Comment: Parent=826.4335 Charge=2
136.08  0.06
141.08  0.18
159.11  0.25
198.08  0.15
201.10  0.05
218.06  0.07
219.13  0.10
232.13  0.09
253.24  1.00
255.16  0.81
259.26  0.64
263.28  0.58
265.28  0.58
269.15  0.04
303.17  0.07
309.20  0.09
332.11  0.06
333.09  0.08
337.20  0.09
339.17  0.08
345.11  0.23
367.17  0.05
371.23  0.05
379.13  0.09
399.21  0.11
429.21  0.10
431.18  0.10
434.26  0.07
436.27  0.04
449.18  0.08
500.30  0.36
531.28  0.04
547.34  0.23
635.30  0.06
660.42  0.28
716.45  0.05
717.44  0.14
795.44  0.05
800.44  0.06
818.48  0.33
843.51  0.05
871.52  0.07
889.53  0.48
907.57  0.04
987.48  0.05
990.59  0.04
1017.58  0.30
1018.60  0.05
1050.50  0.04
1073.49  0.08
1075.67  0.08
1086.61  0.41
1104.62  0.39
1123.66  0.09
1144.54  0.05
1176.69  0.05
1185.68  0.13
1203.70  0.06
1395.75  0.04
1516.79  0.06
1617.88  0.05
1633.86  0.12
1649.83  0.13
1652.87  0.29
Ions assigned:
889.53 → b6
1086.61 → b8-H2O
1104.62 → b8
818.48 → b5
1017.58 → b7
660.42 → b3
547.34 → b2
717.44 → b4
1185.68 → b9-H2O
232.13 → y2
449.18 → y4
434.26 → b1
871.52 → b6-H2O
1516.79 → b12-H2O
1203.70 → b9
ID: (+304.21)-EILGTAQSVGC(+57.02)NV (confidence 0.99)
Modifications: a TMTpro tag on the N-terminus and carbamidomethylation on C11; Mass error: -2.9 ppm; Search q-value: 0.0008; Order taken from the database: G10-C11, N12-V13

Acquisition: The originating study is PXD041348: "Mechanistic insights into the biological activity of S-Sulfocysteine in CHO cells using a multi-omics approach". Derived from Cricetulus griseus. Conditions of this sample: run type: fraction series; strain: CHO-K1 GS; material: cells; extract: tryptic peptides, high pH reversed-phase fraction; fraction: fraction 2. The enzyme used for digestion was trypsin. Mass spectrometer: timsTOF Pro.